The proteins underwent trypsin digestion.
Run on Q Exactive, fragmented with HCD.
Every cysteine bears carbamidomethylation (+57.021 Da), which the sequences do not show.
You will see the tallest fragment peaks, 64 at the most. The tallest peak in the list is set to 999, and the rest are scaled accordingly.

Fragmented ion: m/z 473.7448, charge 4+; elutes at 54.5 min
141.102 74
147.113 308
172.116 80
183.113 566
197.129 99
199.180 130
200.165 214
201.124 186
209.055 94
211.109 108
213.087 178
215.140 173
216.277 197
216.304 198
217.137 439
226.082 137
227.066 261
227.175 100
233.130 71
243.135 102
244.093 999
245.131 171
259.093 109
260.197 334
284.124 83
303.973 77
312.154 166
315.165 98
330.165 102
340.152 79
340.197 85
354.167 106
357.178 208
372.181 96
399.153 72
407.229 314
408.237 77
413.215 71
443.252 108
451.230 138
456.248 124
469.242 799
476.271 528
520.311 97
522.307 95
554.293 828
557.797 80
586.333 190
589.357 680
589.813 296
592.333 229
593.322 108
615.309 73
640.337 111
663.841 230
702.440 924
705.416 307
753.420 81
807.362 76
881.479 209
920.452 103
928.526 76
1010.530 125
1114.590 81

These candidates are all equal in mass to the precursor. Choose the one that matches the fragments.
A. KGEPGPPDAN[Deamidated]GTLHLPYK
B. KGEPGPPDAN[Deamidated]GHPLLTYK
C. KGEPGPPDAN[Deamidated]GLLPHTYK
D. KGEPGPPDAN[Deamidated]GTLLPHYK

Option A: KGEPGPPDAN[Deamidated]GTLHLPYK. Looking at matched b and y ions, we get 10 for A, 8 for B, 8 for C and 8 for D.

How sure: good, 95%
Explained peaks: 147.113 = y1; 315.165 = b3; 407.229 = y3; 451.230 = b5-18; 456.248 = y8-17(2+); 469.242 = b5; 520.311 = y4; 557.797 = y10(2+); 615.309 = y11(2+); 640.337 = y5-17; 663.841 = y12(2+); 753.420 = y6-17; 928.526 = y8; 1114.590 = y10